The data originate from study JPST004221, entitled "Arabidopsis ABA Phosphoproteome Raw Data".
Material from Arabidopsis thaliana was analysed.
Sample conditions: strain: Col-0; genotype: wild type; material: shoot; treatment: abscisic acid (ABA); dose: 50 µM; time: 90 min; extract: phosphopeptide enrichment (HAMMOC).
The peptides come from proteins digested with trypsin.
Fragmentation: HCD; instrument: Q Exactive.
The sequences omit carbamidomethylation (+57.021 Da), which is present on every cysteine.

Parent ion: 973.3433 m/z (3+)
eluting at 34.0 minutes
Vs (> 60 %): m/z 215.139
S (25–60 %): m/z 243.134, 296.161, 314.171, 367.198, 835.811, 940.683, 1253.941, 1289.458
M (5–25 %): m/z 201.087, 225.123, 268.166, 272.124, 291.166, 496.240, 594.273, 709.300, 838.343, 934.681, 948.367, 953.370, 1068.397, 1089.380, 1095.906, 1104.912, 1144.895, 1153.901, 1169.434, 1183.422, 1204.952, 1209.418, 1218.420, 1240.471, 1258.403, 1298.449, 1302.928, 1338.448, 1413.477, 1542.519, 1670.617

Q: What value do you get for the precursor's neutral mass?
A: Neutral mass: 2917.008 Da; formula: (m/z − 1.00728) × 3.

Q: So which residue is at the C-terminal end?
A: Lysine, symbol K.

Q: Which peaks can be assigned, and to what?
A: 291.166 is y3+ | 594.273 is y6+ | 709.300 is y7+ | 838.343 is y8+ | 953.370 is y9+ | 1068.397 is y10+ | 1183.422 is y11+ | 1298.449 is y12+ | 1413.477 is y13+ | 1542.519 is y14+ | 1670.617 is y15+ | 835.811 is y15++ | 1302.928 is y23++ | 1338.448 is y24++ | 243.134 is b2+ | 314.171 is b3+ | 948.367 is y18-H3PO4++ | 1089.380 is y20-H3PO4++ | 1153.901 is y21-H3PO4++ | 1218.420 is y22-H3PO4++ | 1258.403 is y22-H2O++ | 1253.941 is y23-H3PO4++ | 1289.458 is y24-H3PO4++ | 225.123 is b2-H2O+ | 296.161 is b3-H2O+ | 367.198 is b4-H2O+ | 496.240 is b5-H2O+ | 215.139 is a2+ | 940.683 is prec-H3PO4+++ | 201.087 is int. AE | 272.124 is int. AAE

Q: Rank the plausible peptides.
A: ELAAEES(ph)DGS(ph)VKEDDDDDEDSSESGK
Match probability: 0.99

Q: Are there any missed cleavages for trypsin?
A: Count: 1. Location: after K12.

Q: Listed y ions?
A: y3, y6, y7, y8, y9, y10, y11, y12, y13, y14, y15, y23 and y24.

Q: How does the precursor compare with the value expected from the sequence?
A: Taking 973.3430 as the calculated m/z, the error equals +0.3 ppm.